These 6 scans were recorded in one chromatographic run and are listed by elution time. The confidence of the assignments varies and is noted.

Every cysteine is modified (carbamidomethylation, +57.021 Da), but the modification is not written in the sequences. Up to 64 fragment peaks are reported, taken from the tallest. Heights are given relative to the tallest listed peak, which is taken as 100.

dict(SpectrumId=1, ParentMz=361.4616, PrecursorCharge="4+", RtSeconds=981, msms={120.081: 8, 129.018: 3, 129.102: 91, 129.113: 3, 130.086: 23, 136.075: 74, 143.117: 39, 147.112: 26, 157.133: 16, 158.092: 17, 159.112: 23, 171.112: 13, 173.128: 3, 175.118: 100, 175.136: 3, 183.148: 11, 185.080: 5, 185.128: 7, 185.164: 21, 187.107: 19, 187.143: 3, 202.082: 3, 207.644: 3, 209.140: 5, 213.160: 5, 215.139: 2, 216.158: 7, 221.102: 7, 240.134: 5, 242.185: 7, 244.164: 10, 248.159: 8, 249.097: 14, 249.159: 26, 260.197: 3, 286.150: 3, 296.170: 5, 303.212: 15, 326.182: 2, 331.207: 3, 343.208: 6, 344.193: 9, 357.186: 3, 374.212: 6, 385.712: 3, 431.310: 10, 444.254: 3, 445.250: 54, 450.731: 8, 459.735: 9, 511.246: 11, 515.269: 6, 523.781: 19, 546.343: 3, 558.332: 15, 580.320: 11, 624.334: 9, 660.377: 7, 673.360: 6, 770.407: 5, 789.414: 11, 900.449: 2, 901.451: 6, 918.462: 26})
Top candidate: unassigned

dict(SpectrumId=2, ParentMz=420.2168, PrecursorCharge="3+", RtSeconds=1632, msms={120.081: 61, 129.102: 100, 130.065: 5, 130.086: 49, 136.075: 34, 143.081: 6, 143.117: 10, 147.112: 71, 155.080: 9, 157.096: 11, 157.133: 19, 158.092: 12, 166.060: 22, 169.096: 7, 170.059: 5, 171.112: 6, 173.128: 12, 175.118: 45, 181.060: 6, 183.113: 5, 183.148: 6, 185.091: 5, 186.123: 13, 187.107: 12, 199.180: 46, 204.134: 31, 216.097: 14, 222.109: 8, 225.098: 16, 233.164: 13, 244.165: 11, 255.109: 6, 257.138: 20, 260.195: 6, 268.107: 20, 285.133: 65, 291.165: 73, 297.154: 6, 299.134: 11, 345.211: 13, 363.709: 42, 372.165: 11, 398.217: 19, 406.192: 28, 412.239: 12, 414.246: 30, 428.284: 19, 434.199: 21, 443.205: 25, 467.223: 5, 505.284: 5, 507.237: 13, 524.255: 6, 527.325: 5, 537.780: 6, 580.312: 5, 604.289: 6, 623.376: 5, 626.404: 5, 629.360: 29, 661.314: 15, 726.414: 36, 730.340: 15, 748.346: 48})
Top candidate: unknown

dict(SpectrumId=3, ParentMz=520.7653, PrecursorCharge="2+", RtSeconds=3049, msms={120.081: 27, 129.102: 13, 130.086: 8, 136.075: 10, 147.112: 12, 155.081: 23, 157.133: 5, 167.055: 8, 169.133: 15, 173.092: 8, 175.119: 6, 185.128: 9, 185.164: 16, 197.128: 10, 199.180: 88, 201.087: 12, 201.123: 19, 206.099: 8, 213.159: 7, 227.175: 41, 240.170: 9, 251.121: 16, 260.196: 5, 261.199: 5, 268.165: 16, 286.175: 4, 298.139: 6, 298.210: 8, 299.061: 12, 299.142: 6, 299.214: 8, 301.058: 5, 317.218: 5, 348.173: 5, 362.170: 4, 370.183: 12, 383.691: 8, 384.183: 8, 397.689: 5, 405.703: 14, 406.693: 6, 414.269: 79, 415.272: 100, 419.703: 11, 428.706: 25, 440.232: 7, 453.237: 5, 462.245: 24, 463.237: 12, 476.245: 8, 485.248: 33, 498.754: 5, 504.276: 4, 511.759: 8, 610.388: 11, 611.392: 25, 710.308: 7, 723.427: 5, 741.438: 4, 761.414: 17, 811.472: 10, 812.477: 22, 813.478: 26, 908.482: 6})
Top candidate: no confident match

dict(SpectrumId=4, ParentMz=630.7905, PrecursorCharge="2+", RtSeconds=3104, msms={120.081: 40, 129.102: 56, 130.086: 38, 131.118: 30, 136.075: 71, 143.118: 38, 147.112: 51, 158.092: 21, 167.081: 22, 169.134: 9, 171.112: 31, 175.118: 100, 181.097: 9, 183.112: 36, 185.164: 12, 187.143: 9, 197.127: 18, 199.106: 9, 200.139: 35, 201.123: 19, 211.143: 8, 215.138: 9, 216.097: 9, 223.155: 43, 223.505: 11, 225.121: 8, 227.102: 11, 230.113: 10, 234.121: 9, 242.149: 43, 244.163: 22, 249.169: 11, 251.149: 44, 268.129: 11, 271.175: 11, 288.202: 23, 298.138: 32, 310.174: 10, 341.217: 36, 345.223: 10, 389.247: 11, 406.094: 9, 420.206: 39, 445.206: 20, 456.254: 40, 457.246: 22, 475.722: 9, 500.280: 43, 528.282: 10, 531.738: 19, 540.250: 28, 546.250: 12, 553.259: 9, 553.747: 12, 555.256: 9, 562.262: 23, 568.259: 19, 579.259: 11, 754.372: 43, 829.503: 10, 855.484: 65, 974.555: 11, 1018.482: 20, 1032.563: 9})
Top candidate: unknown

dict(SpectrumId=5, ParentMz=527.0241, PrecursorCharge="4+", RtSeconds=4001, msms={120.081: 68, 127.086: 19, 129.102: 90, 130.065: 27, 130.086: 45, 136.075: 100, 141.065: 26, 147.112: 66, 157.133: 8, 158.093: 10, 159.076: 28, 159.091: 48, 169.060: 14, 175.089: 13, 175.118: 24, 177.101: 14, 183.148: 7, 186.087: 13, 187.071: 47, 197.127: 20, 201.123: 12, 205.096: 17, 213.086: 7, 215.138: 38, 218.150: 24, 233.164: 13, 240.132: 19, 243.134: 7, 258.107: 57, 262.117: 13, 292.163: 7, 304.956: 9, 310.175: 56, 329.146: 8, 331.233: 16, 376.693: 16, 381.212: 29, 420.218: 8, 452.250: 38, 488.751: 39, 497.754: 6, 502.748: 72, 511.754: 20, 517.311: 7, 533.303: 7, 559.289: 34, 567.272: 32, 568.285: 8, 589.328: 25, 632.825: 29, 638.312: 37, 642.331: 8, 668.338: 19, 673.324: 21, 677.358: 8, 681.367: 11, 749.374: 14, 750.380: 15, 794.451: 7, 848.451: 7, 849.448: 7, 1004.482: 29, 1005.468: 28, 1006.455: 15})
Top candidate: unidentified

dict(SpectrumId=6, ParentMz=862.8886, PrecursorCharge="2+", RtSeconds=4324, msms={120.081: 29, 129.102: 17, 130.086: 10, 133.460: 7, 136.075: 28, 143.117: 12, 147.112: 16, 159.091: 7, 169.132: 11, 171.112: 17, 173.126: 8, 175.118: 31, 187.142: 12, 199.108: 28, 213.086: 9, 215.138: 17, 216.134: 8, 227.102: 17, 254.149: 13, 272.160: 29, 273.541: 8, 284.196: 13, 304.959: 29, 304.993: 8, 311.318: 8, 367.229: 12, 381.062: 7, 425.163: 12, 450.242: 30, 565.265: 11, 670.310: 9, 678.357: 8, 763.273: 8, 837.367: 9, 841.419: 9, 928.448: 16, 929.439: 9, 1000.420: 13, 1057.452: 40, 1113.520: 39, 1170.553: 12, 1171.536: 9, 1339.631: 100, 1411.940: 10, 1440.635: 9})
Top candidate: no confident match
Part of the spectrum fits: LGITPEGQSYLDQFR (2+), giving b2 171.112, y1 175.118, b3 284.196, y3 450.242, y5 678.357, y6 841.419, y7 928.448, y11 1339.631

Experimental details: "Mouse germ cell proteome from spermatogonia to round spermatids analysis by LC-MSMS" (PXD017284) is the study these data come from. The sample comes from Mus musculus. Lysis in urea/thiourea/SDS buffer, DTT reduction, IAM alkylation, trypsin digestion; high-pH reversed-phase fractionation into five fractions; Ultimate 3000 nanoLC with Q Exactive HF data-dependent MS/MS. Experimental condition: material: male germ cells; fraction: fraction 3. Enzyme: trypsin. Which instrument and fragmentation? Q Exactive HF and HCD.